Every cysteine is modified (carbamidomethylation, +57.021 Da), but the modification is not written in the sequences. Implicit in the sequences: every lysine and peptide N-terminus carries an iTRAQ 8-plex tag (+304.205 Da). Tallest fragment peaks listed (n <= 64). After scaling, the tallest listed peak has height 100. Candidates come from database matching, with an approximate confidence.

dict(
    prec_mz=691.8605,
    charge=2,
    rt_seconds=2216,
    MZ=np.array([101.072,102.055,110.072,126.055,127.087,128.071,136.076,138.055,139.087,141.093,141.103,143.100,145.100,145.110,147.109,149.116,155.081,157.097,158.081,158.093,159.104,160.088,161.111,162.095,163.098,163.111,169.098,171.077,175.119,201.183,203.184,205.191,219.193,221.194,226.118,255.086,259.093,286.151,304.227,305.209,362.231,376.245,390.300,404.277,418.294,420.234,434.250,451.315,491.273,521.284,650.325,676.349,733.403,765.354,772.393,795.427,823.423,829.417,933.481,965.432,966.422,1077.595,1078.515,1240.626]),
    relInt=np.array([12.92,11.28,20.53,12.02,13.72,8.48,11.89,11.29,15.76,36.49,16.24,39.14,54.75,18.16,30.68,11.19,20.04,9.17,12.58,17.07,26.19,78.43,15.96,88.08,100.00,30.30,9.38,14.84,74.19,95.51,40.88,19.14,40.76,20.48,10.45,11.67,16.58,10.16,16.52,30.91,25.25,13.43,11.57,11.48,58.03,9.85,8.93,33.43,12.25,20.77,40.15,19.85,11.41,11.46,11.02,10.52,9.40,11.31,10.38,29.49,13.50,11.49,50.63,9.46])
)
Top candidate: LAEDEAFQR
Chance of being right: 99%
Alternative assignments: none
Formula: C53[13C]7H95N16[15N]O20 | Monoisotopic mass: 1381.7144 Da | Backbone bonds with an ion: 6 of 8 | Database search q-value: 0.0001 | Organism: Homo sapiens | Observed mass: 1381.706 Da | Residues the ladder does not order: A2-E3, F7-Q8
Identified fragments: 175.12 y1 | 418.29 b1 | 650.33 y5 | 965.43 y8 | 521.28 y4 | 158.09 y1-NH3 | 101.07 imm(Q) | 390.30 a1 | 765.35 y6 | 733.40 b4 | 102.06 imm(E) | 933.48 b6 | 286.15 y2-NH3

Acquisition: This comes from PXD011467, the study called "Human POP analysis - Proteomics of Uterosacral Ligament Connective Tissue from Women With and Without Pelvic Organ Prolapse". Taxon: Homo sapiens. Sample conditions: material: uterosacral ligament connective tissue. The protein sample was treated with trypsin for digestion. The instrument was Q Exactive.